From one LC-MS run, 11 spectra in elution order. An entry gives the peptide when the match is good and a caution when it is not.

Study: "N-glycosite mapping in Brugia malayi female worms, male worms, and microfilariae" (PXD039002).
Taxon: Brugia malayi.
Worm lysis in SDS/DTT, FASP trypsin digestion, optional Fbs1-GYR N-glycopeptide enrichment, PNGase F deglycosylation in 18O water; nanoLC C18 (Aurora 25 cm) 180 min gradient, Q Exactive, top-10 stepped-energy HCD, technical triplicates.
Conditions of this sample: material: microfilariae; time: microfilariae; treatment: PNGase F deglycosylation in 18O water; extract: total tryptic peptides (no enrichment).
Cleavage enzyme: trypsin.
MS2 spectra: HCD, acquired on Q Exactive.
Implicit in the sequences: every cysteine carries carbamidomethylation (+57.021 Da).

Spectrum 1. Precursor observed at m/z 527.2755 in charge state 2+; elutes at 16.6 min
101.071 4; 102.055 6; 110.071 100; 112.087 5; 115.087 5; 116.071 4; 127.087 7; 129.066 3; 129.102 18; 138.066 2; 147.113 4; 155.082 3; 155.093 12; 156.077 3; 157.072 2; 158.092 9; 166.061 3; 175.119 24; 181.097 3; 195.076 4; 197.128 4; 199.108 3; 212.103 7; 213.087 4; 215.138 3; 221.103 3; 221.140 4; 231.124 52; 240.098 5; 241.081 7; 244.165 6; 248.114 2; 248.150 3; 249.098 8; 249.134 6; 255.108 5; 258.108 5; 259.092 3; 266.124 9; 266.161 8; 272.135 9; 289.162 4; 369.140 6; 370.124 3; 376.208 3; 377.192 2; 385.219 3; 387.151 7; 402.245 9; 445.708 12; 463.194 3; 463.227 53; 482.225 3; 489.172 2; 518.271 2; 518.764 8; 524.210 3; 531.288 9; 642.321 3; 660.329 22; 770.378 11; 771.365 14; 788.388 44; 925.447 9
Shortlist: {"KHQEEINR": 0.99}
Annotation:
y1	175.119
y2	289.162
y3	402.245
y4	531.288
y5	660.329
y6	788.388
y7	925.447
y7^2+	463.227
b2	266.161
y1-NH3	158.092
y2-NH3	272.135
y3-NH3	385.219
y5-H2O	642.321
y6-H2O	770.378
y6-NH3	771.365
b2-H2O	248.150
b2-NH3	249.134
b3-H2O	376.208
b3-NH3	377.192
p-H2O^2+	518.271
p-NH3^2+	518.764
QE-H2O internal	240.098
EE-H2O internal	241.081
QE internal	258.108
EE internal	259.092
HQ internal	266.124
QEE-H2O internal	369.140
QEE internal	387.151
HQEE internal	524.210
immonium Q	101.071
immonium E	102.055
immonium H	110.071
immonium R-NH3	112.087

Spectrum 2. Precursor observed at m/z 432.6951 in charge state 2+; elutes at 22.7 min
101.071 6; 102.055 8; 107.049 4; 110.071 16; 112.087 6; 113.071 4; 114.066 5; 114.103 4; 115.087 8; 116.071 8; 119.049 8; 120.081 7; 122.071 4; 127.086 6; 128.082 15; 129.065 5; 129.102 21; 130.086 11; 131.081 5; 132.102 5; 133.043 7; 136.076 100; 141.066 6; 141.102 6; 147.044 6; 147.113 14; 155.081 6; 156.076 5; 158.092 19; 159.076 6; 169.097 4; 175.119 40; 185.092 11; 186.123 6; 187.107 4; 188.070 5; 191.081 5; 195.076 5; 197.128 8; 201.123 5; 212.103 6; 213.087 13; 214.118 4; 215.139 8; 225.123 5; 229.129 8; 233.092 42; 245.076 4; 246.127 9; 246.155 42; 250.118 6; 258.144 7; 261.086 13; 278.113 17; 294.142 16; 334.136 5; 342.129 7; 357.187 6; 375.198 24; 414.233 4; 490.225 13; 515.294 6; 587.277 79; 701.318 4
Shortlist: {"YNPDEAR": 0.99}
Annotation:
y1	175.119
y2	246.155
y3	375.198
y4	490.225
y5	587.277
y5^2+	294.142
y6	701.318
b2	278.113
y1-NH3	158.092
y2-NH3	229.129
y3-H2O	357.187
b2-NH3	261.086
a2	250.118
PD-CO internal	185.092
NP internal	212.103
PD internal	213.087
DE internal	245.076
PDE internal	342.129
immonium E	102.055
immonium R-NH3	112.087
immonium Y	136.076

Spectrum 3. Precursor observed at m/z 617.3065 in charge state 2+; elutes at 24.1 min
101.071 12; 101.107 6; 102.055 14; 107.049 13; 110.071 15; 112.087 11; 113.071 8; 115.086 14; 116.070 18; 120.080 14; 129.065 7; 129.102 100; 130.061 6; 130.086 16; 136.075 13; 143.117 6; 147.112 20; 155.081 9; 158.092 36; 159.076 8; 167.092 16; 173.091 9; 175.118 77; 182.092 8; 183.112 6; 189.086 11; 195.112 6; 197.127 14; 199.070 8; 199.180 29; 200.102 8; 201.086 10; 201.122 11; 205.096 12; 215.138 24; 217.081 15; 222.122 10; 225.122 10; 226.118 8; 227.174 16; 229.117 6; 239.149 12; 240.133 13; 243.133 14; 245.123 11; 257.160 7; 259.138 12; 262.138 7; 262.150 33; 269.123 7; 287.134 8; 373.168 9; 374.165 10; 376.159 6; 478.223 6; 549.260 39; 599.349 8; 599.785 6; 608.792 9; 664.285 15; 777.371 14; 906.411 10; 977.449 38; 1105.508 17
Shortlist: {"KQAELDASESR": 0.99}
Annotation:
y1	175.118
y2	262.150
y4	478.223
y5	549.260
y6	664.285
y7	777.371
y8	906.411
y9	977.449
y10	1105.508
b2	257.160
y1-NH3	158.092
y2-NH3	245.123
y3-NH3	374.165
b2-H2O	239.149
b2-NH3	240.133
a1	101.107
p-NH3^2+	608.792
immonium Q	101.071
immonium E	102.055
immonium R-NH3	112.087

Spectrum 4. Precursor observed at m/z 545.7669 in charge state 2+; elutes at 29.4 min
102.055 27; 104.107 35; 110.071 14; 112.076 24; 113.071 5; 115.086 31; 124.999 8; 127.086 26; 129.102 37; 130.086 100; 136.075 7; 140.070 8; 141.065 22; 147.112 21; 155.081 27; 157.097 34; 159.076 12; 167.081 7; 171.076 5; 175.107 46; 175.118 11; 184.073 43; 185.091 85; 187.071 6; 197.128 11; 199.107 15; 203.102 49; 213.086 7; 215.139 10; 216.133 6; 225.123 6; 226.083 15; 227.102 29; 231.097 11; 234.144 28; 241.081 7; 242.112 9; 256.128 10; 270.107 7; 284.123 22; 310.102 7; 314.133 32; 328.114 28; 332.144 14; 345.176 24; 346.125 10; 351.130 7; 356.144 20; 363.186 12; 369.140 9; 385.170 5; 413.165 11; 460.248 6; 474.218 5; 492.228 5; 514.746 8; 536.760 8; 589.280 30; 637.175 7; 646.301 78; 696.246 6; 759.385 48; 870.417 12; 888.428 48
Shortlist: {"TTELGPEESK": 0.99}
Annotation:
y1	147.112
y2	234.144
y3	363.186
y4	492.228
y5	589.280
y6	646.301
y7	759.385
y8	888.428
b2	203.102
b3	332.144
y1-H2O	129.102
y1-NH3	130.086
y2-H2O	216.133
y3-H2O	345.176
y4-H2O	474.218
y8-H2O	870.417
b2-H2O	185.091
b3-H2O	314.133
a2	175.107
p-H2O^2+	536.760
GP-CO internal	127.086
GP internal	155.081
PE-CO internal	199.107
TE-H2O internal	213.086
PE internal	227.102
TE internal	231.097
GPE internal	284.123
EES-H2O internal	328.114
EES internal	346.125
PEE internal	356.144
GPEE internal	413.165
immonium E	102.055

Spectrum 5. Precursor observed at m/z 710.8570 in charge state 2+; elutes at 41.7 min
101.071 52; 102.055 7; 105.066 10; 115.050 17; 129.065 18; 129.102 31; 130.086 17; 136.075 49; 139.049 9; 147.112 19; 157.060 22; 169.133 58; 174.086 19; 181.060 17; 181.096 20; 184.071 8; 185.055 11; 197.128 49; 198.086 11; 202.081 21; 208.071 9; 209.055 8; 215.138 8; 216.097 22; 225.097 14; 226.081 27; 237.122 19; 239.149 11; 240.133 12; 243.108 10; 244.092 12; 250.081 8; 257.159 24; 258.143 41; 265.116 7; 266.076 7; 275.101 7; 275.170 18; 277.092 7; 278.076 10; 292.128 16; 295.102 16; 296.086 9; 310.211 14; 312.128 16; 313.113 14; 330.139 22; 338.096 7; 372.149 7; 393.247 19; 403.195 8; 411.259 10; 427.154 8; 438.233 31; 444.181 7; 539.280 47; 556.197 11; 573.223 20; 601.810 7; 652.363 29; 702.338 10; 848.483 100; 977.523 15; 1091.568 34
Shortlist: {"NSQNEPVLTYQK": 0.99}
Annotation:
y1	147.112
y2	275.170
y3	438.233
y4	539.280
y5	652.363
y7	848.483
y8	977.523
y9	1091.568
b2	202.081
b3	330.139
b4	444.181
b5	573.223
y1-H2O	129.102
y1-NH3	130.086
y2-H2O	257.159
y2-NH3	258.143
b2-H2O	184.071
b2-NH3	185.055
b3-H2O	312.128
b3-NH3	313.113
b4-NH3	427.154
b5-NH3	556.197
a2	174.086
p-NH3^2+	702.338
PV-CO internal	169.133
PV internal	197.128
SQ-H2O internal	198.086
LT internal	215.138
SQ internal	216.097
NE-H2O internal	226.081
TY-CO internal	237.122
QN internal	243.108
NE internal	244.092
TY internal	265.116
YQ internal	292.128
PVL internal	310.211
QNE internal	372.149
PVLT internal	411.259
immonium Q	101.071
immonium E	102.055
immonium Y	136.075

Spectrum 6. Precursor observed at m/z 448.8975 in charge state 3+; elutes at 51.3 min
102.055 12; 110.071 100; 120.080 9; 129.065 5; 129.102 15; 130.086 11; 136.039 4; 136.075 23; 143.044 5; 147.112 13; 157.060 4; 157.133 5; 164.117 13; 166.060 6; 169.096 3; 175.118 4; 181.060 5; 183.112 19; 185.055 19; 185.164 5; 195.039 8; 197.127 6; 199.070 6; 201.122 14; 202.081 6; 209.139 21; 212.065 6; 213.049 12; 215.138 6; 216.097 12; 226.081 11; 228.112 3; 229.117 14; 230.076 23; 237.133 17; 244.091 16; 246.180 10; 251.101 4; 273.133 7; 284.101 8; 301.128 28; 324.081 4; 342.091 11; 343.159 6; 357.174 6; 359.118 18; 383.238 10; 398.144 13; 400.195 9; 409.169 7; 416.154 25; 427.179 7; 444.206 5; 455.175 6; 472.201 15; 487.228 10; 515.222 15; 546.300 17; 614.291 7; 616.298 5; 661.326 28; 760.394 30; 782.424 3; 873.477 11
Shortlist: {"LDNEIVDYHVK": 0.99}
Annotation:
y1	147.112
y2	246.180
y3	383.238
y4	546.300
y5	661.326
y6	760.394
y7	873.477
y10^2+	616.298
b2	229.117
b3	343.159
b4	472.201
y1-H2O	129.102
y1-NH3	130.086
b4-NH3	455.175
a2	201.122
a4	444.206
NEI internal	357.174
DNE internal	359.118
YHV internal	400.195
DYH internal	416.154
VDYH internal	515.222
immonium E	102.055
immonium H	110.071
immonium Y	136.075

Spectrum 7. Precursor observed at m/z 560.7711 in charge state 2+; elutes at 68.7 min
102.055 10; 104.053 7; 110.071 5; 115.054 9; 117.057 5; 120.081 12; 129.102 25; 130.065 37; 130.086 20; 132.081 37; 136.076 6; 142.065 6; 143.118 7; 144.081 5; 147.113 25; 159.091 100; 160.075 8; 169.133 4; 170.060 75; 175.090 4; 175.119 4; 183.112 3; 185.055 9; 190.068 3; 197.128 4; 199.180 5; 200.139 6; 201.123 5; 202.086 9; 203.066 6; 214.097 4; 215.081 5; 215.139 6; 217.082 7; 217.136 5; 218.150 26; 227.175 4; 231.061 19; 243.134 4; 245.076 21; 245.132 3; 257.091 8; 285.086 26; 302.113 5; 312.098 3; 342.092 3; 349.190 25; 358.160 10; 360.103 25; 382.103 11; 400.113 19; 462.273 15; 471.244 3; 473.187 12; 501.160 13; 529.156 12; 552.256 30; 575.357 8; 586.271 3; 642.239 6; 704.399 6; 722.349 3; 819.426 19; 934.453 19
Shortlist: {"WDDEIIMAK": 0.99}
Annotation:
y1	147.113
y2	218.150
y3	349.190
y4	462.273
y5	575.357
y6	704.399
y7	819.426
y8	934.453
b2	302.113
y1-H2O	129.102
y1-NH3	130.086
y2-H2O	200.139
y2-NH3	201.123
p-NH3^2+	552.256
DDE-H2O internal	342.092
DEI internal	358.160
DDE internal	360.103
DEII internal	471.244
DDEI internal	473.187
immonium E	102.055
immonium M	104.053
immonium W	159.091

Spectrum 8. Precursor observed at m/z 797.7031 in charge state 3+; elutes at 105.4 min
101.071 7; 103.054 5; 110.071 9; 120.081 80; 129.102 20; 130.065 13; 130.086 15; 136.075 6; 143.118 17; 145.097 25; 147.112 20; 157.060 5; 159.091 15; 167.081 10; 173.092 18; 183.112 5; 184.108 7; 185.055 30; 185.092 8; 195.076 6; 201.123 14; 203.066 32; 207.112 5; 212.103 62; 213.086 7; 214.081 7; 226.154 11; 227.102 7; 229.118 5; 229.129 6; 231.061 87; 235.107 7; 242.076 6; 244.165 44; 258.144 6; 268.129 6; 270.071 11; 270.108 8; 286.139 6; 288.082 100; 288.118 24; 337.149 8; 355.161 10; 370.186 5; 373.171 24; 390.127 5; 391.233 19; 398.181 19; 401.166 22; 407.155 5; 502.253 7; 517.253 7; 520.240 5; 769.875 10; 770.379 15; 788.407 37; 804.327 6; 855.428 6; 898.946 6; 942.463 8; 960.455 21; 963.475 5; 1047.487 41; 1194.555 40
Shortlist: {"EEHQLTDEAFDILNFSPEEK": 0.60}
Annotation:
y1	147.112
y4	502.253
y8	963.475
y13^2+	769.875
y1-H2O	129.102
y1-NH3	130.086
y2-H2O	258.144
y5-H2O^2+	286.139
immonium Q	101.071
immonium H	110.071
immonium F	120.081
y13^2+ iso1	770.379

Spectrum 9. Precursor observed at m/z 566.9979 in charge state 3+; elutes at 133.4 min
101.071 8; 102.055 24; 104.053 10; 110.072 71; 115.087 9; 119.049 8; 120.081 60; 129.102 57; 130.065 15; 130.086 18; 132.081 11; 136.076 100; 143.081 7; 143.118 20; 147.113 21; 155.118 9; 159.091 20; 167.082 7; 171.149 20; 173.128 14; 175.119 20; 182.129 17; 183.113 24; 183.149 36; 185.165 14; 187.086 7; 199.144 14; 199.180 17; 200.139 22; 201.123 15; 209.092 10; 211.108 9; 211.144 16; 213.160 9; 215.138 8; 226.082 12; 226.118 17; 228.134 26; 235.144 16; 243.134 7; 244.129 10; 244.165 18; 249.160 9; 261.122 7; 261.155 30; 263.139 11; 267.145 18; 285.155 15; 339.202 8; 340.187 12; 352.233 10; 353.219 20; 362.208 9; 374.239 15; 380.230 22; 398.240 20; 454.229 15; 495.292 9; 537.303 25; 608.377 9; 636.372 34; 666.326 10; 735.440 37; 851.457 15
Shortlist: {"QVGIPLENIVVYLNK": 0.99}
Annotation:
y1	147.113
y2	261.155
y3	374.239
y4	537.303
y5	636.372
y6	735.440
b2	228.134
b3	285.155
b4	398.240
b5	495.292
b6	608.377
b8	851.457
y1-H2O	129.102
y1-NH3	130.086
y2-NH3	244.129
b2-NH3	211.108
b3-H2O	267.145
b4-H2O	380.230
a1	101.071
a2	200.139
PLE internal	340.187
VVY internal	362.208
PLEN internal	454.229
immonium E	102.055
immonium Y	136.076

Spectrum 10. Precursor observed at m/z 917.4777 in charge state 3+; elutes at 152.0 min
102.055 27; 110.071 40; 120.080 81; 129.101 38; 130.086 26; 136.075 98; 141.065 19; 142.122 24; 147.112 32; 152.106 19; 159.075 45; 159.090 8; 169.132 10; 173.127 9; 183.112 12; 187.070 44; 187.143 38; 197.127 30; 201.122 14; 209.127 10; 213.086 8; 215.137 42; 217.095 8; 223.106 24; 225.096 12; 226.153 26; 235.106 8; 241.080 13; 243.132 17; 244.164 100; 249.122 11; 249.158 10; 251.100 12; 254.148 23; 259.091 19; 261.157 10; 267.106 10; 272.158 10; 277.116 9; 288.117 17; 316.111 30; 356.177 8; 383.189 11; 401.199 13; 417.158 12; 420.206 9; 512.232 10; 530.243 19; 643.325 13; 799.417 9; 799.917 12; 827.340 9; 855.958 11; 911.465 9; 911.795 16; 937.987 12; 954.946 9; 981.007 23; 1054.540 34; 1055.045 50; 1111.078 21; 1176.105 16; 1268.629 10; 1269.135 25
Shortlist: {"LTGEELFSYISALDSSHEITVTIPK": 0.90}
Annotation:
y1	147.112
y2	244.164
y15^2+	799.417
y16^2+	855.958
y18^2+	981.007
y19^2+	1054.540
y20^2+	1111.078
y23^2+	1268.629
b2	215.137
b3	272.158
b4	401.199
b5	530.243
b6	643.325
y1-H2O	129.101
y1-NH3	130.086
y2-H2O	226.153
b2-H2O	197.127
b3-H2O	254.148
b4-H2O	383.189
b5-H2O	512.232
a2	187.143
p-H2O^3+	911.465
p-NH3^3+	911.795
TG-H2O internal	141.065
TG internal	159.075
IS-CO internal	173.127
IS-H2O internal	183.112
GE internal	187.070
IS internal	201.122
FS-H2O internal	217.095
SY-CO internal	223.106
SH internal	225.096
FS internal	235.106
EE-H2O internal	241.080
EL internal	243.132
SY internal	251.100
EE internal	259.091
LF internal	261.157
HE internal	267.106
TGE internal	288.117
GEE internal	316.111
TGEE internal	417.158
immonium E	102.055
immonium H	110.071
immonium F	120.080
immonium Y	136.075
y15^2+ iso1	799.917
y19^2+ iso1	1055.045
y23^2+ iso1	1269.135

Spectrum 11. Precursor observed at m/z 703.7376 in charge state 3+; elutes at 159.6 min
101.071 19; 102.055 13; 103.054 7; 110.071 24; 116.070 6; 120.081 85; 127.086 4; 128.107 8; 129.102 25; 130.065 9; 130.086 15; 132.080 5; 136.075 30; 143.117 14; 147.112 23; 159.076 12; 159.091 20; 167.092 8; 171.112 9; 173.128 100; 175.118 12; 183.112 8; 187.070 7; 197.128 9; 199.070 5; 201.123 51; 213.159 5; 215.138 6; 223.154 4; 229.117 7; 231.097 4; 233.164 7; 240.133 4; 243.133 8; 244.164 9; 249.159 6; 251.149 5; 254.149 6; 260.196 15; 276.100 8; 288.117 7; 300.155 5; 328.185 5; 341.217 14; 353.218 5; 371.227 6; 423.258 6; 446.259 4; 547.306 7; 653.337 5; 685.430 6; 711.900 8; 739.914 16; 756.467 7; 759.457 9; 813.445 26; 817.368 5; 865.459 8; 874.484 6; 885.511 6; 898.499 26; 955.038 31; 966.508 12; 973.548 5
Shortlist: {"TVLGIFGPTHLVDLVTGELK": 0.99}
Annotation:
y1	147.112
y2	260.196
y4	446.259
y5	547.306
y7	759.457
y8	874.484
y9	973.548
y14^2+	739.914
y15^2+	813.445
y17^2+	898.499
y18^2+	955.038
b2	201.123
b4	371.227
y1-H2O	129.102
y1-NH3	130.086
b2-H2O	183.112
b4-H2O	353.218
a2	173.128
LG-CO internal	143.117
TG internal	159.076
LG internal	171.112
GE internal	187.070
VL internal	213.159
EL-CO internal	215.138
HL-CO internal	223.154
DL internal	229.117
EL internal	243.133
HL internal	251.149
TGE internal	288.117
GEL internal	300.155
LVD internal	328.185
immonium E	102.055
immonium H	110.071
immonium F	120.081